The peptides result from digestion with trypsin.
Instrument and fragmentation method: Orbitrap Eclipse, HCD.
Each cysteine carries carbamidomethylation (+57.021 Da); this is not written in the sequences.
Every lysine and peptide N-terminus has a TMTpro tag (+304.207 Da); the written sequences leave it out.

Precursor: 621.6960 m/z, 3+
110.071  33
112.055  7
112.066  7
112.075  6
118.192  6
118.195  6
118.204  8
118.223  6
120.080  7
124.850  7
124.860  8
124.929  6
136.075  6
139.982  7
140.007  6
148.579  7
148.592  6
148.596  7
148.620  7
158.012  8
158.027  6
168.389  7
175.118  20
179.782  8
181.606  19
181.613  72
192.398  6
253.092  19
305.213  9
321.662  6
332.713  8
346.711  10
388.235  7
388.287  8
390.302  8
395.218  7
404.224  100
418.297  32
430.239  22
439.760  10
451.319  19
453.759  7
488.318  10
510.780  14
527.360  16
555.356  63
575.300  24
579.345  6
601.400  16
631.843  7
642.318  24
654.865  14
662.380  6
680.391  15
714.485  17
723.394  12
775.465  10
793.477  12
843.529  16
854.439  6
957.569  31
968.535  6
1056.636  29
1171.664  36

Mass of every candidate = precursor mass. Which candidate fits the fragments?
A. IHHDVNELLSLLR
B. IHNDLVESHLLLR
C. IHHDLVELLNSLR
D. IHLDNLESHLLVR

Option A. Matches (b and y ions) = 18 for A, 5 for B, 9 for C and 5 for D.

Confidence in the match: high, 99%
Fragment annotation:
110.071 → Imm-H
175.118 → y1
253.092 → int HD
305.213 → cleaved tag
346.711 → b3++
390.302 → a1
395.218 → b4-H2O++
404.224 → b4++
418.297 → b1
453.759 → b5++
488.318 → y4
510.780 → b6++
527.360 → a2
555.356 → b2
575.300 → b7++
601.400 → y5
631.843 → b8++
654.865 → y11++
714.485 → y6
723.394 → y12++
843.529 → y7
957.569 → y8
1056.636 → y9
1171.664 → y10